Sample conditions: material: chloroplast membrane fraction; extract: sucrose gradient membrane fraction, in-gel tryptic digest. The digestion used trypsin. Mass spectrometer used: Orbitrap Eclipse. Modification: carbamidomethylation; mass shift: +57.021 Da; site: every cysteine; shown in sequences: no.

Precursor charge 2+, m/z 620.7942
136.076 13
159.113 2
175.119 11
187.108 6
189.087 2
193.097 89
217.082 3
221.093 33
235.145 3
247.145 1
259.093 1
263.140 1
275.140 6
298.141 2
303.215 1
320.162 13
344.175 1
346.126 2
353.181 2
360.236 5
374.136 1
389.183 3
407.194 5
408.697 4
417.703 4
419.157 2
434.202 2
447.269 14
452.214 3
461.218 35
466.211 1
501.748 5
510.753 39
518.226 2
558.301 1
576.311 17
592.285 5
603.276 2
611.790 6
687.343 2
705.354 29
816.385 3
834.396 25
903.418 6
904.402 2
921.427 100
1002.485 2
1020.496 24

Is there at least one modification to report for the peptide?
Modifications to report: none.

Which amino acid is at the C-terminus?
Arginine, i.e. R.

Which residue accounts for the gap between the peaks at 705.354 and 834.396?
The peaks are 129.042 apart, matching glutamate (E) with residue mass 129.043.

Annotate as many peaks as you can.
175.119 = y_1 +R, 303.215 = y_2 +K, 360.236 = y_3 +G, 447.269 = y_4 +S, 576.311 = y_5 +E, 705.354 = y_6 +E, 353.181 = y_6^2, 834.396 = y_7 +E, 417.703 = y_7^2, 921.427 = y_8 +S, 461.218 = y_8^2, 1020.496 = y_9 +V, 510.753 = y_9^2, 592.285 = y_10^2 +Y, 221.093 = b_2 +GY, 320.162 = b_3 +V, 407.194 = b_4 +S, 558.301 = y_5-H2O, 687.343 = y_6-H2O, 344.175 = y_6-H2O^2, 816.385 = y_7-H2O, 408.697 = y_7-H2O^2, 903.418 = y_8-H2O, 904.402 = y_8-NH3, 452.214 = y_8-H2O^2, 1002.485 = y_9-H2O, 501.748 = y_9-H2O^2, 389.183 = b_4-H2O, 518.226 = b_5-H2O, 193.097 = a_2, 611.790 = p-H2O^2, 159.113 = internal VS-CO, 187.108 = internal VS, 189.087 = internal SE-CO, 217.082 = internal SE, 235.145 = internal YV-CO, 259.093 = internal EE, 263.140 = internal YV, 346.126 = internal SEE, 136.076 = imm. Y

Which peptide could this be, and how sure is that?
GYVSEEESGKR (99%)

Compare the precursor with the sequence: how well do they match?
Taking 620.7938 as the calculated m/z, the error equals +0.6 ppm.

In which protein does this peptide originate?
Protochlorophyllide reductase, chloroplastic (3PCR, Q01289, Pisum sativum), residues 335 to 345; it is shared, with other genes numbering 1.

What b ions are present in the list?
b2, b3 and b4.

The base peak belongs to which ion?
Peak m/z 921.427 -> y_8: the last 8 residues (SEEESGKR), charge 1+.